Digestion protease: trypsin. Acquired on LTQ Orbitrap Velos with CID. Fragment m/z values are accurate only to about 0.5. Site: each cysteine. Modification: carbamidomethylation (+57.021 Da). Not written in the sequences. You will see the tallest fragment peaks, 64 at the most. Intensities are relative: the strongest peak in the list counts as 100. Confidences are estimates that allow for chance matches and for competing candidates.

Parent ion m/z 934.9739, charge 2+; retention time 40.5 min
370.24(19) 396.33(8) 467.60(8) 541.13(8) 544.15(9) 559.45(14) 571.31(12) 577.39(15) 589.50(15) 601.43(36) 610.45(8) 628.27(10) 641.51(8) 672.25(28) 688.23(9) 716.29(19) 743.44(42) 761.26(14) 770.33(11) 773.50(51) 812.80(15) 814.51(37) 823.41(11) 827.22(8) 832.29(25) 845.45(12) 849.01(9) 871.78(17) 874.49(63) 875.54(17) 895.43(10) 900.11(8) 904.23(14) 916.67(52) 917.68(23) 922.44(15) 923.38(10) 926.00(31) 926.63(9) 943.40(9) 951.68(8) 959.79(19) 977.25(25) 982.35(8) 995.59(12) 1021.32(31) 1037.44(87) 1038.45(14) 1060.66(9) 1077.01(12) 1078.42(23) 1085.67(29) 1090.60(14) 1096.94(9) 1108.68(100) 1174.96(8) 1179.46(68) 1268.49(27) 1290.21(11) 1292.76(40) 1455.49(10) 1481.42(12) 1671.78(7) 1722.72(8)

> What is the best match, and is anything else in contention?
TPGGTYLAAYTGDNVQLK 0.99

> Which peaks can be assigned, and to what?
370.24 y3-H2O
396.33 b5-H2O
559.45 b6-H2O
577.39 b6
601.43 y5
672.25 b7-H2O
716.29 y6
743.44 b8-H2O
761.26 b8
773.50 y7
814.51 b9-H2O
832.29 b9
874.49 y8
875.54 y8 M+1
926.00 parent-H2O++
995.59 b10
1037.44 y9
1038.45 y9 M+1
1078.42 b11-H2O
1090.60 y10-H2O
1108.68 y10
1179.46 y11
1268.49 b13
1292.76 y12
1722.72 b17

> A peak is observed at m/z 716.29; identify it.
m/z 716.29, ion y6, the last 6 residues (DNVQLK), charge 1+.

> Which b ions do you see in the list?
b6, b8, b9, b10, b13 and b17.

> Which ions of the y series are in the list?
y5, y6, y7, y8, y9, y10, y11 and y12.